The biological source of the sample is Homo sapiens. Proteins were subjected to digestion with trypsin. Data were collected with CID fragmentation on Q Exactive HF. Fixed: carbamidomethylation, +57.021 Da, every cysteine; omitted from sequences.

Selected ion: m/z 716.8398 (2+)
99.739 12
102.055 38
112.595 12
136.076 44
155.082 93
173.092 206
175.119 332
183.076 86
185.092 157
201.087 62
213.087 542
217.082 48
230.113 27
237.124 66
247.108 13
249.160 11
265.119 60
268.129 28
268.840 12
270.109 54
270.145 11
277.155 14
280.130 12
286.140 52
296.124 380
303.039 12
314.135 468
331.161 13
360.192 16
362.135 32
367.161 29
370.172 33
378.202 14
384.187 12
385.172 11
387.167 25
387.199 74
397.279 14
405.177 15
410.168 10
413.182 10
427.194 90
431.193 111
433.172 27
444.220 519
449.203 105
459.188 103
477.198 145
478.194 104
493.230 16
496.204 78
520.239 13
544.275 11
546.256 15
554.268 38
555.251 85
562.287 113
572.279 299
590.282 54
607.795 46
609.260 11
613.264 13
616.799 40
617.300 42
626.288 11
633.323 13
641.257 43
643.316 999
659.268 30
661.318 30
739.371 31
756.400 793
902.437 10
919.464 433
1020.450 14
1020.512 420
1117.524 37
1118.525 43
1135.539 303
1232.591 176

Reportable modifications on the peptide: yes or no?
None to report.

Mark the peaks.
y(1) +R at 175.119, y(3) +PD at 387.199, y(4) +G at 444.220, y(5) +Q at 572.279, y(6) +A at 643.316, y(7) +L at 756.400, y(8) +Y at 919.464, y(9) +T at 1020.512, y(10) +D at 1135.539, y(11) +P at 1232.591, y(11)++ at 616.799, b(2) +EA at 201.087, y(3)-NH3 at 370.172, y(4)-NH3 at 427.194, y(5)-H2O at 554.268, y(5)-NH3 at 555.251, y(6)-NH3 at 626.288, y(7)-NH3 at 739.371, y(8)-NH3 at 902.437, y(10)-H2O at 1117.524, y(11)-H2O++ at 607.795, b(2)-H2O at 183.076, b(3)-H2O at 280.130, b(5)-H2O at 496.204, b(6)-H2O at 659.268, a(1) at 102.055, a(2) at 173.092, a(3) at 270.145, int GP at 155.082, int PD-CO at 185.092, int PD at 213.087, int DT at 217.082, int TY-CO at 237.124, int TY-H2O at 247.108, int YL-CO at 249.160, int TY at 265.119, int GPD at 270.109, int YL at 277.155, int PDT-H2O at 296.124, int PDT at 314.135, int TYL-H2O at 360.192, int TYL at 378.202, int APDT at 385.172, int PDTY at 477.198, int DTYL at 493.230, int PDTYL at 590.282, int PDTYLA at 661.318, imm Y at 136.076, y(11)++ isotope at 617.300, y(10)-H2O isotope at 1118.525

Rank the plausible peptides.
EAPDTYLAQGPDR
Est. probability: 99%

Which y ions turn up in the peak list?
y1, y3, y4, y5, y6, y7, y8, y9, y10 and y11.

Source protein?
NF-kappa-B inhibitor beta (NFKBIB, Q15653), residues 156 to 168.